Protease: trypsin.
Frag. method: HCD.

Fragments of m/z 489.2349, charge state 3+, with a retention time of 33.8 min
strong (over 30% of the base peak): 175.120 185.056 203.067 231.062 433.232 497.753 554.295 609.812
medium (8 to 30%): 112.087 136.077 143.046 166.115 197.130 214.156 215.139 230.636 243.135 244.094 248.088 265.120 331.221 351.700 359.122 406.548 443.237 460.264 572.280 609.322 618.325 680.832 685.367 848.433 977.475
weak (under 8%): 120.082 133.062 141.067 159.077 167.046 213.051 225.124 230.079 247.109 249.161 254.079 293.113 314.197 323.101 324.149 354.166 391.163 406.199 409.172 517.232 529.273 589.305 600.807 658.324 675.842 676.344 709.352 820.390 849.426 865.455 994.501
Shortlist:
1. DDQLEYLEERR (confident, 99%)
Modifications: none | Calculated monoisotopic mass: 1464.6845 Da | Error: -1.1 ppm | Explained intensity: 76% | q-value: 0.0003 | Measured neutral mass: 1464.683 Da
Labelled peaks: imm. R-NH3 112.087 | imm. Y 136.077 | y2(2+) 166.115 | y1 175.120 | a2 203.067 | b2-H2O 213.051 | internal LE-CO 215.139 | internal LE-H2O 225.124 | y3(2+) 230.636 | b2 231.062 | internal LE 243.135 | internal DQ 244.094 | internal EY-CO 265.120 | internal EY 293.113 | y2-NH3 314.197 | y2 331.221 | y5(2+) 351.700 | b3 359.122 | internal LEY 406.199 | y6(2+) 433.232 | y3-NH3 443.237 | y3 460.264 | y7(2+) 497.753 | y8(2+) 554.295 | y4-NH3 572.280 | y4 589.305 | y9-H2O(2+) 609.322 | y9-NH3(2+) 609.812 | y9(2+) 618.325 | y10(2+) 675.842 | y5-NH3 685.367 | y6-NH3 848.433 | y6 865.455 | y7-NH3 977.475 | y7 994.501